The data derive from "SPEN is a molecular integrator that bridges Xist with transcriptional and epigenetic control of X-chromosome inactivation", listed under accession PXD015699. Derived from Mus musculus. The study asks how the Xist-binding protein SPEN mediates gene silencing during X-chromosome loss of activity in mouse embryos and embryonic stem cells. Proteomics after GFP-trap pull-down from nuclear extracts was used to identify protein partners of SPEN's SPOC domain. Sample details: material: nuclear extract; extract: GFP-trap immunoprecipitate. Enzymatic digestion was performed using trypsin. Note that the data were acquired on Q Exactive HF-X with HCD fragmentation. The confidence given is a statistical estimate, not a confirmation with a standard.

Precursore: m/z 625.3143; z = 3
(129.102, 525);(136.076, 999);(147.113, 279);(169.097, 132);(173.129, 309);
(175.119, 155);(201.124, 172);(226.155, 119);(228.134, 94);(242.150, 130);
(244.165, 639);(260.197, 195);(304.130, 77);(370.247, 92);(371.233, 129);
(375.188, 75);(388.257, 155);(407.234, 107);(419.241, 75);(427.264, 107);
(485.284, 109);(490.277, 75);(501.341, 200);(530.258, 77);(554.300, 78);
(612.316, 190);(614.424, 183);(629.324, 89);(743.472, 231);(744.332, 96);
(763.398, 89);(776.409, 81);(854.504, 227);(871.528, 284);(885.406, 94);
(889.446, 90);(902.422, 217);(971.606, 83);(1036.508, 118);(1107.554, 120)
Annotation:
- y1, 147.113
- y2, 244.165
- y3, 407.234
- y4, 554.300
- y7, 889.446
- y8, 1036.508
- y9, 1107.554
- y13^2, 763.398
- y1-H2O, 129.102
- y2-H2O, 226.155
- b6-H2O, 612.316
- b7-H2O^2, 375.188
- int(PALH), 419.241
- int(PALHA), 490.277
- imm(Y), 136.076
Ranked matches: {"QGYPALHAFSTFFYPK": 0.99}
Bonds covered: 8 of 15; From protein: Sentrin-specific protease 2 (Senp2, Q91ZX6); Position in protein: 429-444; Species: Mus musculus